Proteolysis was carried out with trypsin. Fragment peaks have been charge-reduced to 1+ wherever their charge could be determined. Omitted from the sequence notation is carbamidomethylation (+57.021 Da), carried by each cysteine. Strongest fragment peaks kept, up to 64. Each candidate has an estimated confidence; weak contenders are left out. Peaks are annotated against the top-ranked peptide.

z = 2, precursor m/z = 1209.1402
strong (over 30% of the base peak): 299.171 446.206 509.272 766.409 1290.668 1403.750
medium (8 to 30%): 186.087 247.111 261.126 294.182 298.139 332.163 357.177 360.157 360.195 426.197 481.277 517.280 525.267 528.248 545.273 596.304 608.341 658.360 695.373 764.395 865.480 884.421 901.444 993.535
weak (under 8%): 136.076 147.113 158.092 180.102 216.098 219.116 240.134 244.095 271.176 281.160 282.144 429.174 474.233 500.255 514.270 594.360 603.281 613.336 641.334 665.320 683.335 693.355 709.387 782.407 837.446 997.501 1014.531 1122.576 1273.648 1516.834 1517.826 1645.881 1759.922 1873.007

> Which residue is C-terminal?
Lysine (K).

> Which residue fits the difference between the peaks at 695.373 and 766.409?
The residue mass of alanine (A) is 71.037, which matches the gap of 71.036.

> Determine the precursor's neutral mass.
With 1.00728 as the proton mass, (m/z − 1.00728) × 2 = 2416.266 Da.

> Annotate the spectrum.
147.113 [y1 +K], 294.182 [y2 +F], 509.272 [y4 +SQ], 608.341 [y5 +V], 695.373 [y6 +S], 766.409 [y7 +A], 865.480 [y8 +V], 993.535 [y9 +Q], 1122.576 [y10 +E], 1290.668 [y12 +PA], 1403.750 [y13 +L], 1516.834 [y14 +I], 1645.881 [y15 +E], 1759.922 [y16 +N], 1873.007 [y17 +L], 186.087 [b2 +NA], 299.171 [b3 +L], 446.206 [b4 +M(+15.99)], 545.273 [b5 +V], 658.360 [b6 +L], 901.444 [b8 +NE], 1014.531 [b9 +I], 1273.648 [y12-NH3], 281.160 [b3-H2O], 282.144 [b3-NH3], 481.277 [b5-CH4SO], 528.248 [b5-NH3], 594.360 [b6-CH4SO], 641.334 [b6-NH3], 837.446 [b8-CH4SO], 884.421 [b8-NH3], 997.501 [b9-NH3], 158.092 [a2], 271.176 [a3], 517.280 [a5], 216.098 [internal SQ], 219.116 [internal M(+15.99)V-CO], 244.095 [internal NE], 247.111 [internal M(+15.99)V], 261.126 [internal LM(+15.99)], 298.139 [internal PAE], 332.163 [internal ALM(+15.99)], 357.177 [internal LNE], 360.195 [internal LM(+15.99)V], 426.197 [internal PAEQ], 525.267 [internal PAEQV], 596.304 [internal PAEQVA], 1517.826 [y14 isotope]

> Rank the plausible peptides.
NALM(+15.99)VLNEILPAEQVASVSQFK
Match confidence: 99%

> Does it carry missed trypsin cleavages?
There are none.

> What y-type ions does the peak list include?
y1, y2, y4, y5, y6, y7, y8, y9, y10, y12, y13, y14, y15, y16 and y17.

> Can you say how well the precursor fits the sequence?
The calculated m/z comes out at 1209.1409, for an error of -0.6 ppm.